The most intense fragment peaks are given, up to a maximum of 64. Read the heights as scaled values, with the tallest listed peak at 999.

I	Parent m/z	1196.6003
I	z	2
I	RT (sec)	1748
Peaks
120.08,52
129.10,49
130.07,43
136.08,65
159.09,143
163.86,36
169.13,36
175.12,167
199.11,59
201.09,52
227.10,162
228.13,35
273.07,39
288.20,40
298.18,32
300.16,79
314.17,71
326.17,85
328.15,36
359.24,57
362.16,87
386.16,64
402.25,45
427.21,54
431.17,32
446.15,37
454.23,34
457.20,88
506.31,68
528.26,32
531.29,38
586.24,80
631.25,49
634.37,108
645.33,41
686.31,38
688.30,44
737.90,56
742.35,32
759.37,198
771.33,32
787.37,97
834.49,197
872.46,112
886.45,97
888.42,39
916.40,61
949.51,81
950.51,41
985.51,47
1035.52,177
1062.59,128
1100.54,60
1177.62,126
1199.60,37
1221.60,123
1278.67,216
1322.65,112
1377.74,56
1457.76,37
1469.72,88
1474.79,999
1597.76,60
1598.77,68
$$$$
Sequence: CLIAEVWCPVTDLDSIQFALR
ID confidence: 99%
Modifications: none | Elemental formula: C108H170N26O31S2 | Calculated mass: 2391.1967 Da | Error: -4.4 ppm | Matched intensity: 49% | Bond coverage: 12 of 20 | Measured neutral mass: 2391.186 Da | Order taken from the database: C1-C8, S15-I16
Peak identities: 120.08 immonium F, 159.09 immonium W, 175.12 y1+, 201.09 int AE, 288.20 y2+, 298.18 int PVT, 300.16 int AEV, 314.17 int IAE, 359.24 y3+, 431.17 int DLDS, 506.31 y4+, 634.37 y5+, 737.90 y13++, 834.49 y7+, 949.51 y8+, 1062.59 y9+, 1177.62 y10+, 1278.67 y11+, 1377.74 y12+, 1457.76 y13-NH3+, 1474.79 y13+

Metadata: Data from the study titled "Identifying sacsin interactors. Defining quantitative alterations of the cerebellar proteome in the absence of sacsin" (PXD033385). Organisms in this study: Homo sapiens and Mus musculus. Sample conditions: strain: SH-SY5Y; material: SH-SY5Y cells differentiated into neurons; genotype: SACS knockout; treatment: anti-sacsin immunoprecipitation; extract: sacsin immunoprecipitation eluate; method: Q Exactive HF. The protein sample was treated with trypsin for digestion. Fragmentation = HCD.